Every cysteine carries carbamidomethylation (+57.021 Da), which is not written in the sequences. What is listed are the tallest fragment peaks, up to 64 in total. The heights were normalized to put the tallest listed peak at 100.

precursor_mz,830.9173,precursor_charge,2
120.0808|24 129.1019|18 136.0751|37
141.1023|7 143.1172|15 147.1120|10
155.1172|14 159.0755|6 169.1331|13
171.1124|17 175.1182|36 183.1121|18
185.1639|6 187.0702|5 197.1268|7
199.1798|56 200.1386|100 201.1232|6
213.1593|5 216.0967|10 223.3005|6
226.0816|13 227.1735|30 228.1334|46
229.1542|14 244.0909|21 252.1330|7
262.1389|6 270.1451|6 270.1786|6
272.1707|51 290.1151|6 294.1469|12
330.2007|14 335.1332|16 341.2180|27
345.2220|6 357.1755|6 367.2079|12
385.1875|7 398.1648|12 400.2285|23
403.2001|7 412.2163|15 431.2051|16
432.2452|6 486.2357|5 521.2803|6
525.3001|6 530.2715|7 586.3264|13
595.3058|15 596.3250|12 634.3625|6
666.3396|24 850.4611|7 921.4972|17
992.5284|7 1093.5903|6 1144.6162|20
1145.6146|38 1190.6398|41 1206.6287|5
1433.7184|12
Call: NIYGNIEDLVVHM[Oxidation]K - very likely
Modifications: oxidation on M13
Mass error: -5.4 ppm
Explained intensity: 27%
Backbone bonds with an ion: 5 of 13
Source protein: Alkyldihydroxyacetonephosphate synthase, peroxisomal (Agps, Q8C0I1)
Organism: Mus musculus
Stretches of unproven order: N1-I2, Y3-V10
Ion assignments:
ion	m/z
a2	200.1386
b2	228.1334
immonium Y	136.0751
y1-H2O	129.1019
int(YGN)	335.1332
y3	431.2051
y2	294.1469
y3-CH4SO	367.2079
y1	147.1120
y4	530.2715
int(NIE)	357.1755

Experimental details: Sample organism: Mus musculus. Sample conditions: material: male germ cells; fraction: fraction 3. Proteolytic enzyme: trypsin. Recorded with HCD fragmentation (instrument: Q Exactive HF).